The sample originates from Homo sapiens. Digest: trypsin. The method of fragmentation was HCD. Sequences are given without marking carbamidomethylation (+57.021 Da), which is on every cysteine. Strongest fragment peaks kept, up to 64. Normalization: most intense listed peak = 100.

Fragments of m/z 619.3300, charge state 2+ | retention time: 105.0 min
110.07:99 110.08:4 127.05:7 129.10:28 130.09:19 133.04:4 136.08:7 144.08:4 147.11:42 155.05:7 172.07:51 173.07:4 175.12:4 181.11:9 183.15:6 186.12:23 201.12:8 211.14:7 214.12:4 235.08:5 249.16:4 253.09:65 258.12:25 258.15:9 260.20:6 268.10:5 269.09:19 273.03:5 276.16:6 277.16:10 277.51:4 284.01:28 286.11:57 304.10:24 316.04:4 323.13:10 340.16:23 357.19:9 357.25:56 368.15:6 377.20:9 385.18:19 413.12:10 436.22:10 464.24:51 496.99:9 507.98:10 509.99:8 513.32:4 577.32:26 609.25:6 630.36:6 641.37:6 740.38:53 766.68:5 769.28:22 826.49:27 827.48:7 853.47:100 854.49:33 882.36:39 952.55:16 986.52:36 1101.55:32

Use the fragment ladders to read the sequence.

The precursor at m/z 619.3300, charge 2+, has a neutral mass of 1236.645 Da.

y series, read from the C-terminus, beginning at water plus a proton (19.018):
y1 147.11: +128.09 = K
y2 276.16: +129.05 = a mass that would fit E
y3 377.20: +101.04 = T
y4 464.24: +87.04 = S
y5 577.32: +113.08 = L/I
y6 740.38: +163.06 = Y
y7 853.47: +113.09 = L/I
y8 952.55: +99.08 = V
End of the y ladder to MH+: 285.10 = residues not identified by this step

b series, N-terminal end first, starting from the mass of a proton (1.007):
b2 172.07: +171.06 = a gap that fits G + N (order open)
b3 286.11: +114.04 = N
b4 385.18: +99.07 = V

Together the steps give (171.06 Da)NVLYLST(129.05 Da)K, with each open stretch written as its mass. L = Leu or Ile.

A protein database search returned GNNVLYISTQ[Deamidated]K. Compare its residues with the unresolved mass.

171.06: GN, 171.064 by calculation
129.05: Q[Deamidated], 129.043 by calculation
Whole peptide: calculated 1236.635 Da, measured 1236.645.

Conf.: 0.90
Peak identities: 853.47 is y7, 286.11 is b3, 740.38 is y6, 464.24 is y4, 172.07 is b2, 147.11 is y1, 129.10 is y1-H2O, 577.32 is y5, 258.12 is a3, 186.12 is NV-CO internal, 130.09 is y1-NH3, 385.18 is b4, 269.09 is b3-NH3, 952.55 is y8, 277.16 is LY internal, 377.20 is y3, 357.19 is a4, 258.15 is y2-H2O, 201.12 is IS internal, 136.08 is imm Y, 155.05 is b2-NH3, 276.16 is y2, 368.15 is b4-NH3, 268.10 is b3-H2O, 173.07 is b2 13C, 214.12 is NV internal, 249.16 is LY-CO internal, 144.08 is a2
Probable co-eluting peptide: HDCPVCLPLK/2 at m/z 619.81, with 253.09 is b2, 260.20 is y2, 357.25 is y3, 413.12 is b3, 609.25 is b5, 630.36 is y5, 769.28 is b6, 826.49 is y7, 882.36 is b7, 986.52 is y8, 1101.55 is y9